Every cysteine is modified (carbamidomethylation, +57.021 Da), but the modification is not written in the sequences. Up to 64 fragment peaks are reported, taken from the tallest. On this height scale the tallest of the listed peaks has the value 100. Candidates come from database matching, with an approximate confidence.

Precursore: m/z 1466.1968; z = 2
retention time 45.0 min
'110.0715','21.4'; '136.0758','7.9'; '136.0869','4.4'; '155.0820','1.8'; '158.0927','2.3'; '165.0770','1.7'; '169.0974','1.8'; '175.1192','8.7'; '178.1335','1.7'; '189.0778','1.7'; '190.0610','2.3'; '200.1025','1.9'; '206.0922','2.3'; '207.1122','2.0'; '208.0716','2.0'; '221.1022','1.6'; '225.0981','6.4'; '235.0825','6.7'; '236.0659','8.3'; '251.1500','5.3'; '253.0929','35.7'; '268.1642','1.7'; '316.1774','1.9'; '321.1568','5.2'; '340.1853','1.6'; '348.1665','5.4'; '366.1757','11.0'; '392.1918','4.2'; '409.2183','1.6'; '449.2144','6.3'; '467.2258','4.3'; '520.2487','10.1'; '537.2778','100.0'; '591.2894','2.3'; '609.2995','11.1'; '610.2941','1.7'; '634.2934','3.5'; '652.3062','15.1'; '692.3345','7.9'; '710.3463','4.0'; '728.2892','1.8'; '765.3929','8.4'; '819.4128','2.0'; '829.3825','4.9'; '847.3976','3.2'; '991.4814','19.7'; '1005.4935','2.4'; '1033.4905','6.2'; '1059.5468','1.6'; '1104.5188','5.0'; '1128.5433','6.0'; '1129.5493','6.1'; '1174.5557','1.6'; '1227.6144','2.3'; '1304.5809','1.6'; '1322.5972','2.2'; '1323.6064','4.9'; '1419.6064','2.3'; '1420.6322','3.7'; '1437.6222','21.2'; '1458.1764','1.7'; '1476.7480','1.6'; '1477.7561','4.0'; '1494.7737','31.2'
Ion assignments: 175.1192 = y1 +R | 409.2183 = y3 +AY | 537.2778 = y5 +GA | 652.3062 = y6 +N[+0.9840] | 765.3929 = y7 +L | 991.4814 = y9 +PE | 1128.5433 = y10 +H | 1227.6144 = y11 +V | 1494.7737 = y14 +PAV | 253.0929 = b2 +DH | 366.1757 = b3 +L | 467.2258 = b4 +T | 609.2995 = b6 +AA | 710.3463 = b7 +T | 847.3976 = b8 +H | 1033.4905 = b9 +W | 1104.5188 = b10 +A | 1322.5972 = b12 +SM | 1437.6222 = b13 +D | 158.0927 = y1-NH3 | 321.1568 = y2-NH3 | 392.1918 = y3-NH3 | 1476.7480 = y14-H2O | 1477.7561 = y14-NH3 | 235.0825 = b2-H2O | 348.1665 = b3-H2O | 449.2144 = b4-H2O | 520.2487 = b5-H2O | 591.2894 = b6-H2O | 692.3345 = b7-H2O | 1304.5809 = b12-H2O | 1419.6064 = b13-H2O | 225.0981 = a2 | 819.4128 = a8 | 1005.4935 = a9 | 169.0974 = internal-PA | 200.1025 = internal-GAA | 251.1500 = internal-HL | 268.1642 = internal-PAV | 340.1853 = internal-PEL | 110.0715 = H immonium | 136.0758 = Y immonium | 1129.5493 = y10 iso1
Proposed sequence: DHLTAATHWASMDPAVVHPELN[+0.9840]GAAYR (prob. 99%)
Mods: deamidation on N22
Chemical formula: C129H191N37O40S
Monoisotopic mass: 2930.3770 Da
Error: +0.7 ppm
Share of listed intensity explained: 88%
Backbone bonds with an ion: 18 of 26
Protein match: C-terminal-binding protein 1 (CTBP1, Q13363)
Location: 354-380

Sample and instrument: This one is from Homo sapiens. The digesting enzyme was trypsin. Tandem mass spectra were obtained by HCD.